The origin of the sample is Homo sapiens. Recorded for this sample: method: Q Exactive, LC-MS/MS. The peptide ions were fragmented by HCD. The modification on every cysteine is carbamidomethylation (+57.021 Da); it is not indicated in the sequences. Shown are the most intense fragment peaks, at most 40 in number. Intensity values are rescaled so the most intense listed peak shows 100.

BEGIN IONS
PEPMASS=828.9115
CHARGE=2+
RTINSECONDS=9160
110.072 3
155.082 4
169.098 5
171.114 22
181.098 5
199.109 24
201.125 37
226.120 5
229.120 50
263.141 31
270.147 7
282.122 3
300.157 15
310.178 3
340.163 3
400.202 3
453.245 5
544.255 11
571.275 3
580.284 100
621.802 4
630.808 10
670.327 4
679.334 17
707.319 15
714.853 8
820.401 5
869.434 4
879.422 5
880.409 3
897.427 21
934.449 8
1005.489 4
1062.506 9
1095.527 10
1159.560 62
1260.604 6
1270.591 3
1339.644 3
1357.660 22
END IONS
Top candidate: DLAPTPGANLYGSHPF [firm, 99%]
Modifications: none
Calculated mass: 1655.7944 Da
Cleavages seen: 12 of 15
Observed mass: 1655.808 Da
Fragment annotation:
110.072	Imm-H
155.082	internal PG
169.098	internal AP
171.114	internal PT-CO
181.098	internal PT-H2O
199.109	internal PT
201.125	a_2
226.120	internal PGA
229.120	b_2
263.141	y_2
270.147	internal APT
282.122	internal GSH
300.157	b_3
340.163	internal PGAN
400.202	y_3
453.245	internal PGANL
544.255	y_5
571.275	y_11-H2O^2
580.284	y_11^2
621.802	y_12-H2O^2
630.808	y_12^2
670.327	y_13-H2O^2
679.334	y_13^2
707.319	y_6
714.853	y_14^2
820.401	y_7
934.449	y_8
1005.489	y_9
1062.506	y_10
1159.560	y_11
1260.604	y_12
1339.644	y_13-H2O
1357.660	y_13